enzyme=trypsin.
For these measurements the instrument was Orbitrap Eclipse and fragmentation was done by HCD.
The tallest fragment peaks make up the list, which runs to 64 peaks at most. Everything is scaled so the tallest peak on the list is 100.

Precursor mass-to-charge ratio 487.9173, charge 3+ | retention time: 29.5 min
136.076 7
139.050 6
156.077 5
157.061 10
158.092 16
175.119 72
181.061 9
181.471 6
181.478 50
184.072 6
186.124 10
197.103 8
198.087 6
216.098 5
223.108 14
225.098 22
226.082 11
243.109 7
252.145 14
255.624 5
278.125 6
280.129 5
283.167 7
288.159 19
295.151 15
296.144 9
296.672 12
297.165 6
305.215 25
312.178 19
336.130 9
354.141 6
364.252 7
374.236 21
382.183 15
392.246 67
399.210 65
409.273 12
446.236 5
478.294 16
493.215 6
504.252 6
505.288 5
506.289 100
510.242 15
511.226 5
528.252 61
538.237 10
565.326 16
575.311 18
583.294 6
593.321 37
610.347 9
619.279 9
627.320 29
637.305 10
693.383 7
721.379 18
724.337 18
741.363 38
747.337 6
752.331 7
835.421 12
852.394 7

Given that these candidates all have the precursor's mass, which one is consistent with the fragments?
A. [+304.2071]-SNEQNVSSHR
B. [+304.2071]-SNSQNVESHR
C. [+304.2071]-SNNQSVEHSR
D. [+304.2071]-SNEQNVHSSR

B; [+304.2071]-SNSQNVESHR. Match counts for b and y ions: 5 for A, 11 for B, 7 for C and 3 for D.

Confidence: 99%
Fragment annotation: y1-17 158.092, y1 175.119, int(SH-28) 197.103, int(SQ-18) 198.087, int(SQ) 216.098, int(SH) 225.098, int(QN) 243.109, y4-18^2 255.624, y2-17 295.151, whole tag 305.215, y2 312.178, int(ESH-18) 336.130, int(ESH) 354.141, a1 364.252, y3-17 382.183, b1 392.246, y3 399.210, a2 478.294, b2 506.289, y4-18 510.242, y4-17 511.226, y4 528.252, a3 565.326, b3-18 575.311, b3 593.321, y5 627.320, a4 693.383, b4 721.379, y6-17 724.337, y6 741.363, b5 835.421, y7-17 852.394